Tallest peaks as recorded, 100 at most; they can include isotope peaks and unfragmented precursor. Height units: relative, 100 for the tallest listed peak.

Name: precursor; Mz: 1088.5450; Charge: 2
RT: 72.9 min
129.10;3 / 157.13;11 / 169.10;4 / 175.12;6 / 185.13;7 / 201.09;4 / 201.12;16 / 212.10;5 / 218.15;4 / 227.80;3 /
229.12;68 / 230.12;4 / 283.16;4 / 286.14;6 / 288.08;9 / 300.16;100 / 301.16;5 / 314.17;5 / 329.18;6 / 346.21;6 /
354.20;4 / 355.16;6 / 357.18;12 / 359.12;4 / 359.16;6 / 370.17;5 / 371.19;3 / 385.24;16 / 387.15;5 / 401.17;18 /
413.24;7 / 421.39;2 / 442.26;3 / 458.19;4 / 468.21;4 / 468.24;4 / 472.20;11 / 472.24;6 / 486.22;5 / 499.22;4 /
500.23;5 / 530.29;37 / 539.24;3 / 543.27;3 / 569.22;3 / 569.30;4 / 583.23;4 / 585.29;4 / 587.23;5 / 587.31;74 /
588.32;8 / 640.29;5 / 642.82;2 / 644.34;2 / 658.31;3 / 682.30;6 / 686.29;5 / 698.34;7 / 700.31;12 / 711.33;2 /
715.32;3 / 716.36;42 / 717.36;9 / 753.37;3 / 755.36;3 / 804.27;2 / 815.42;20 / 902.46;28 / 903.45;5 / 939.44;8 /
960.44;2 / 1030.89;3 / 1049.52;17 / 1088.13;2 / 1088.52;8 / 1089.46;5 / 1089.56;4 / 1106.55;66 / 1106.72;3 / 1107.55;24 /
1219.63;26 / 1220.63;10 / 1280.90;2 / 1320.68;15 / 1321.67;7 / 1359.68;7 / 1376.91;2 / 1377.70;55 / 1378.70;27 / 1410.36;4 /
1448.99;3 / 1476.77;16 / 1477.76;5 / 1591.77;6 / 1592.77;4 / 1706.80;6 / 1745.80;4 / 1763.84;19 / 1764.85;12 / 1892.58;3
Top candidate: VEAIGDDVGTLGFSVEGPSQAK
P(correct): 0.99
Modifications: none
Molecular formula: C94H150N24O35
Explained intensity: 81%
Bonds covered: 17 of 21
Protein match: Filamin-A (FLNA, P21333)
Species: Homo sapiens
Stretches of unproven order: V1-E2, G5-D6, P18-S19, A21-K22
Peak assignments: 129.10 y1-H2O, 157.13 internal-AI-CO, 185.13 internal-AI, 201.09 internal-EA, 201.12 a2, 218.15 y2, 229.12 b2, 230.12 b2 M+1, 286.14 internal-IGD, 288.08 internal-GDD, 300.16 b3, 301.16 b3 M+1, 314.17 internal-EAI, 329.18 y3-NH3, 346.21 y3, 357.18 internal-AIGD, 370.17 internal-GPSQ, 371.19 internal-EAIG, 385.24 a4, 387.15 internal-GDDV, 401.17 internal-IGDD, 413.24 b4, 530.29 y5, 569.30 y6-H2O, 585.29 b6, 587.31 y6, 588.32 y6 M+1, 682.30 b7-H2O, 698.34 y7-H2O, 700.31 b7, 716.36 y7, 717.36 y7 M+1, 815.42 y8, 902.46 y9, 903.45 y9 M+1, 939.44 b10-H2O, 1049.52 y10, 1106.55 y11, 1107.55 y11 M+1, 1219.63 y12, 1220.63 y12 M+1, 1320.68 y13, 1359.68 y14-H2O, 1377.70 y14, 1378.70 y14 M+1, 1476.77 y15, 1477.76 y15 M+1, 1763.84 y18, 1764.85 y18 M+1

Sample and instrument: The sample was taken from Homo sapiens. Recorded for this sample: clinical group: histologically normal; time: adult; material: gallbladder; extract: basic reversed-phase peptide fractionation; method: basic reversed-phase fractionation, LTQ Orbitrap Elite; fraction: 07. The fragments were produced by HCD.